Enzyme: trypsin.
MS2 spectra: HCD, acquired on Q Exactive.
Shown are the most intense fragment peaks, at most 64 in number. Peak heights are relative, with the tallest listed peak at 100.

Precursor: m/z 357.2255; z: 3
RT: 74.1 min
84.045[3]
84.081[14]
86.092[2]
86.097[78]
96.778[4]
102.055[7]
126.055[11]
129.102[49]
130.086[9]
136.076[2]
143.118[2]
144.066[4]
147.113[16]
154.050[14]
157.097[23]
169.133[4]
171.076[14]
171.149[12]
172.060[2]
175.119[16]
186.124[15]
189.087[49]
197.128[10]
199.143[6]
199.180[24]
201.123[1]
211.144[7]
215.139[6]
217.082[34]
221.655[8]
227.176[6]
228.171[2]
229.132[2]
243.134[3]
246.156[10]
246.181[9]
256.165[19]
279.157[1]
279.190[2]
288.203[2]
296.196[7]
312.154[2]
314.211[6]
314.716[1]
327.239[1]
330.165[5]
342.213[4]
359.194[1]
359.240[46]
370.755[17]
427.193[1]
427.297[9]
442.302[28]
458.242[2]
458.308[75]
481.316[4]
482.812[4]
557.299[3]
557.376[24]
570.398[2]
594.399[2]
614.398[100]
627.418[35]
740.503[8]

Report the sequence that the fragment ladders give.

Since the precursor at m/z 357.2255 has charge 3+, its neutral mass is 1068.655 Da.

Stepping through the y ions from the C-terminus, beginning from water plus a proton (19.018):
y1 147.113: +128.095 = K
y2 246.181: +99.068 = V
y4 442.302: +196.121 = a gap that fits P + V (order open)
y5 570.398: +128.096 = K
y6 627.418: +57.020 = G
y7 740.503: +113.085 = L/I
Final y -> MH+: 329.16 = a gap that this step does not resolve

b series, reading in from the N-terminus, initial value a proton (1.007):
b2 217.082: +216.075 = a gap that fits C + L/I, or D + T, or E + S (order open)
b3 330.165: +113.083 = L/I

These singly charged ions give only part of the sequence: (216.075 Da)LLGK(196.121 Da)VK. L is written for L/I.

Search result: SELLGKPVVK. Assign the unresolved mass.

216.075 = SE (calculated 216.075)
196.121 = PV (calculated 196.121)
Total: 1068.654 Da calculated, 1068.655 Da from the precursor.

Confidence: secure
Fragment ions:
E-H2O immonium: 84.045
K-NH3 immonium: 84.081
L/I immonium: 86.097
E immonium: 102.055
y1-H2O+: 129.102
y1-NH3+: 130.086
y1+: 147.113
a2+: 189.087
b2+: 217.082
y4++: 221.655
y2-H2O+: 228.171
y2+: 246.181
int PVV: 296.196
b3-H2O+: 312.154
y6++: 314.211
y6++ 13C: 314.716
y3-H2O+: 327.239
b3+: 330.165
y7++: 370.755
y8++: 427.297
y4+: 442.302
y9-H2O++: 482.812
y5+: 570.398
y6+: 627.418
y7+: 740.503